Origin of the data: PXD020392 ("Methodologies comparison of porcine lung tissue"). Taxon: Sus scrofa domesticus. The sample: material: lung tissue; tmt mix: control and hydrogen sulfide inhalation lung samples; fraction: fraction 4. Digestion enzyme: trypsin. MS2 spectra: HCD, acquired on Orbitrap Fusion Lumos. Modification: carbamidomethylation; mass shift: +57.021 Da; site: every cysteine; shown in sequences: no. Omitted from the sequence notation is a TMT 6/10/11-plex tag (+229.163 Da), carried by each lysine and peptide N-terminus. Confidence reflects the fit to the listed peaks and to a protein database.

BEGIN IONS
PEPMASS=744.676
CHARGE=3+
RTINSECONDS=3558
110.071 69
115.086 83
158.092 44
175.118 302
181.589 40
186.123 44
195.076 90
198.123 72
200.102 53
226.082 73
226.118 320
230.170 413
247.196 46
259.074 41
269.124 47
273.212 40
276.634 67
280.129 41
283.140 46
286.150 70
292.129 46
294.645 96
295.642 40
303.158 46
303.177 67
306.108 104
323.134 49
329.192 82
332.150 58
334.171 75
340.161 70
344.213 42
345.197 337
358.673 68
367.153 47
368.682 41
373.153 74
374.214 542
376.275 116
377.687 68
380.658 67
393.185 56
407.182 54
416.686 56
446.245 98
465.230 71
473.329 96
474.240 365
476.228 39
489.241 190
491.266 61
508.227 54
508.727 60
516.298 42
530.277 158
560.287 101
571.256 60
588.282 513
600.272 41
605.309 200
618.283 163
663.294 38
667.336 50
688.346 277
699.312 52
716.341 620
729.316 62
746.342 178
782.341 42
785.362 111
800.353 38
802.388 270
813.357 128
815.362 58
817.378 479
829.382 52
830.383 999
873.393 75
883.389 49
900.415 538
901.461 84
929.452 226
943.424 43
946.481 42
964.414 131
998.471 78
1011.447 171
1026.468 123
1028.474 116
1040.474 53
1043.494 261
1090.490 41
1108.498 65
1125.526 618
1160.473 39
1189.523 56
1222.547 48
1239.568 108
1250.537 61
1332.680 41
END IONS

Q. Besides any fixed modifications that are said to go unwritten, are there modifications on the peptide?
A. Yes (oxidation on M10).

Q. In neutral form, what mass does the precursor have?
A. That works out to 2231.006 Da: (m/z − 1.00728) × 3.

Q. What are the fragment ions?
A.
  830.383 b5+
  716.341 b4+
  1125.526 y10-CH4SO+
  374.214 y3+
  900.415 y8-CH4SO+
  588.282 b3+
  817.378 y7+
  230.170 cleaved tag
  474.240 b2+
  345.197 b1+
  226.118 PQ internal
  175.118 y1+
  688.346 a4+
  802.388 a5+
  1043.494 b7+
  929.452 b6+
  489.241 y4+
  746.342 y6+
  618.283 y5+
  964.414 y8+
  813.357 b5-NH3+
  1026.468 b7-NH3+
  1028.474 y9-CH4SO+
  1239.568 y11-CH4SO+
  560.287 a3+
  446.245 a2+
  901.461 a6+
  373.153 PQM(ox) internal
  198.123 PQ-CO internal
  286.150 y2-NH3+
  340.161 NPQ internal
  303.177 y2+
  729.316 y6-NH3+
  571.256 b3-NH3+
  1189.523 y10+
  200.102 AQ internal
  699.312 b4-NH3+
  158.092 y1-NH3+
  600.272 y5-H2O+
  800.353 y7-NH3+

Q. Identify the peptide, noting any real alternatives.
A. DENQNVNPQM(ox)AQEDAQR
Est. probability: 99%